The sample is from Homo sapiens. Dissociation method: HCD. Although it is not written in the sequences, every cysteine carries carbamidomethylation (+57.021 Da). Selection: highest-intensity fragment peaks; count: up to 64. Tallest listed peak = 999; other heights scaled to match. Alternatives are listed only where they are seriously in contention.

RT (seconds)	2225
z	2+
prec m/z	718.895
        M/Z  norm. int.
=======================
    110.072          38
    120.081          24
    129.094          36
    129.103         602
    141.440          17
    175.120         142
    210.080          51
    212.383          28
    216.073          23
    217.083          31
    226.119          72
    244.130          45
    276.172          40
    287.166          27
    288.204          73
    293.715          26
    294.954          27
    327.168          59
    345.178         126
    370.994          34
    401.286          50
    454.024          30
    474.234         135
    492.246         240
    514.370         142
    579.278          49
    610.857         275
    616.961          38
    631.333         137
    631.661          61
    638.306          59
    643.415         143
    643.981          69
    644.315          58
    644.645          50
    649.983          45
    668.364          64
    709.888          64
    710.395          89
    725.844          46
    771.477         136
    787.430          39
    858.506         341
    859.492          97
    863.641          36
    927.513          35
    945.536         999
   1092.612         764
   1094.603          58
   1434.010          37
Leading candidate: TDKFSSQELILR
Confidence: near certain, 99%
Mods: none; Explained intensity: 68%; Species: Homo sapiens; Measured neutral mass: 1435.775 Da
Peak labels: 945.536: y8; 1092.612: y9; 858.506: y7; 610.857: y10++; 492.246: b4; 643.415: y5; 514.370: y4; 175.120: y1; 771.477: y6; 474.234: b4-H2O; 345.178: b3; 710.395: precursor-H2O++ M+1; 288.204: y2; 668.364: y11++; 709.888: precursor-H2O++; 327.168: b3-H2O; 401.286: y3; 579.278: b5; 244.130: int(DK); 276.172: int(KF); 217.083: b2; 120.081: imm(F)